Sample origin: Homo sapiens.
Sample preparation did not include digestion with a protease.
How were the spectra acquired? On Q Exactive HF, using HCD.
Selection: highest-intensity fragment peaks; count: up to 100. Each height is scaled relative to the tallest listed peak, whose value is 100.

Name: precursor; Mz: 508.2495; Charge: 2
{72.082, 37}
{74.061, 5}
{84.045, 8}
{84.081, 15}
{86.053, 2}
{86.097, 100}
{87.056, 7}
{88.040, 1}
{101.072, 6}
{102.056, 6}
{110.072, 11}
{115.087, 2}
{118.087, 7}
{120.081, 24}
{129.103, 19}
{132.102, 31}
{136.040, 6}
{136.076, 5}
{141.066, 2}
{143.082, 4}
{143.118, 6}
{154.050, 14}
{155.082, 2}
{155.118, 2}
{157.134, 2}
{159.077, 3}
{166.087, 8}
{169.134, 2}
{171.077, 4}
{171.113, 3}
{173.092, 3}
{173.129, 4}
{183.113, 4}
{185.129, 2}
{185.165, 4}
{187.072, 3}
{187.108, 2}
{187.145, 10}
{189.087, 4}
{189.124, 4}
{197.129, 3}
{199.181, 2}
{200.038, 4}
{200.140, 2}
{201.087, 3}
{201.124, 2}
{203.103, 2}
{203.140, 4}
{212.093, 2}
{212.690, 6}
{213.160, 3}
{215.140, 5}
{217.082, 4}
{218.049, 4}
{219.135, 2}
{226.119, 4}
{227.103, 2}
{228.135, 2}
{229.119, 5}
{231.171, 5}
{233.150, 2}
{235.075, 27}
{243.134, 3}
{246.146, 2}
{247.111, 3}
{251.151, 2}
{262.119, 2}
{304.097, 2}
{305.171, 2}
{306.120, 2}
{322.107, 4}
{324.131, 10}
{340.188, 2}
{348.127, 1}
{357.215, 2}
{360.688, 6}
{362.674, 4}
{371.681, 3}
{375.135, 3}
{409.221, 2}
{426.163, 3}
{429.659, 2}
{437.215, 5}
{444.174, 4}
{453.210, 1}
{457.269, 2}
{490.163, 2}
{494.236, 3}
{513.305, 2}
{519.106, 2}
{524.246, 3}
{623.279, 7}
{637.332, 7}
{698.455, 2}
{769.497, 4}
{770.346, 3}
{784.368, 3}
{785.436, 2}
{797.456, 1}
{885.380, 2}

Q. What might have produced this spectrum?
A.
#1 GEHLGEFNL - confident

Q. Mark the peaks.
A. 84.045 = Imm-E-H2O, 86.097 = Imm-L/I, 87.056 = Imm-N, 102.056 = Imm-E, 110.072 = Imm-H, 120.081 = Imm-F, 132.102 = y1, 159.077 = a2, 187.072 = b2, 228.135 = y2-H2O, 229.119 = y2-NH3, 246.146 = y2, 306.120 = b3-H2O, 324.131 = b3, 409.221 = a4, 437.215 = b4, 494.236 = b5, 623.279 = b6, 770.346 = b7

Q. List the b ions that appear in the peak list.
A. b2, b3, b4, b5, b6 and b7.

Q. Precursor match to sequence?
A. Taking 508.2458 as the calculated m/z, the error equals +7.3 ppm.

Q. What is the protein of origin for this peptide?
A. Phosphatidylserine decarboxylase proenzyme, mitochondrial (PISD, Q9UG56), residues 368 to 376.

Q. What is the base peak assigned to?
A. Ion: Imm-L/I. m/z: 86.097. Corresponds to the immonium ion of leucine or isoleucine.